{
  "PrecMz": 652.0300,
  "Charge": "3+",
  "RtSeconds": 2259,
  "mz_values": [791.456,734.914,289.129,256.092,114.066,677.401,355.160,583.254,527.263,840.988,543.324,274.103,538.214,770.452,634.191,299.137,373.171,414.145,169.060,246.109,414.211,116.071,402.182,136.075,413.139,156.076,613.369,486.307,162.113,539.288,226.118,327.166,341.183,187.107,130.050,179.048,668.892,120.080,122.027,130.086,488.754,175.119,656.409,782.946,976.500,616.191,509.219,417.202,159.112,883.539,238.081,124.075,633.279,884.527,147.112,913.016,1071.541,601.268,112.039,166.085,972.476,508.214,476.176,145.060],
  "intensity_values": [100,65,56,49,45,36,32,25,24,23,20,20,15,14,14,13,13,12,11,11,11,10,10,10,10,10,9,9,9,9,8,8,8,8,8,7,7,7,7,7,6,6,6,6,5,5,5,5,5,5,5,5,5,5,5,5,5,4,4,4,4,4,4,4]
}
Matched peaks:
130.050	b1+
145.060	internal GS
159.112	internal SV-CO
169.060	b2-H2O+
175.119	y1+
187.107	internal SV
246.109	a3+
256.092	b3-H2O+
274.103	b3+
355.160	b4-H2O+
373.171	b4+
486.307	y4+
543.324	y5+
613.369	y11++
656.409	y6+
668.892	y12-NH3++
677.401	y12++
734.914	y13++
770.452	y7+
782.946	y14-NH3++
791.456	y14++
840.988	y15++
883.539	y8+
913.016	y17++
972.476	b9+
1071.541	b10+
Leading candidate: [+42.0106]-SGSVIDQSRVLNLGPITR
Est. probability: 99%
Mods: acetylation on the N-terminus | Elemental formula: C83H144N26O28 | Calculated mass: 1953.0643 Da | Precursor mass error: +2.0 ppm | Source protein: Uromodulin (UMOD, P07911) | Residues: 589-606 | Measured neutral mass: 1953.068 Da

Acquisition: The sample comes from Homo sapiens. Sample details: material: urine; clinical group: healthy; extract: endogenous peptide fraction (ultrafiltrate); fraction: fraction 6; method: LC-MS/MS, Q Exactive. Fragmentation was carried out by HCD.